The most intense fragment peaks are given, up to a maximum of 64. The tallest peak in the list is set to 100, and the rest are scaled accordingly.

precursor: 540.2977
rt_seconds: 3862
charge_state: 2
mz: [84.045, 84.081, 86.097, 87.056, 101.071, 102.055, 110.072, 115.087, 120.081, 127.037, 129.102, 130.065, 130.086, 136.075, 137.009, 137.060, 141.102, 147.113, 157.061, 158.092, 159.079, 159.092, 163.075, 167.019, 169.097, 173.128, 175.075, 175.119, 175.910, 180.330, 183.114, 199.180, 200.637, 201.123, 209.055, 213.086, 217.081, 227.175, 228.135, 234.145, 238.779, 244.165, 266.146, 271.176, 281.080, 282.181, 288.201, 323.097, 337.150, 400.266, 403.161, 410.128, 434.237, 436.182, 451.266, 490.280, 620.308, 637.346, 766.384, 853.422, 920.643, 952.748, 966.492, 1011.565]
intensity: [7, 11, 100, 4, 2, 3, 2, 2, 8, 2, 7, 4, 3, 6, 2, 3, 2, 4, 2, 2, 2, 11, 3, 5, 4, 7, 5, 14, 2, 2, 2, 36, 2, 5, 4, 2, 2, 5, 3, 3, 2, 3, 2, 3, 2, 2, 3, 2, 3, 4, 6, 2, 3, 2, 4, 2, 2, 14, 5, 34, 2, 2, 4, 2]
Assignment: LLSEWYLR
Match confidence: confident
Theoretical neutral mass: 1078.5811 Da
Mass error: -0.3 ppm
Matched intensity: 69%
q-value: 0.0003
Residues whose order the peaks leave open: none
Ions assigned:
- E-H2O immonium, 84.045
- L/I immonium, 86.097
- E immonium, 102.055
- Y immonium, 136.075
- y_1-NH3, 158.092
- W immonium, 159.092
- int(LS-CO), 173.128
- y_1, 175.119
- int(LS-H2O), 183.114
- a_2, 199.180
- int(LS), 201.123
- int(SE), 217.081
- b_2, 227.175
- y_2-NH3, 271.176
- y_2, 288.201
- int(SEW), 403.161
- y_3-NH3, 434.237
- y_3, 451.266
- y_4-NH3, 620.308
- y_4, 637.346
- y_5, 766.384
- y_6, 853.422
- y_7, 966.492

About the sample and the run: Digestion protease: trypsin. Which instrument and fragmentation? Q Exactive and HCD.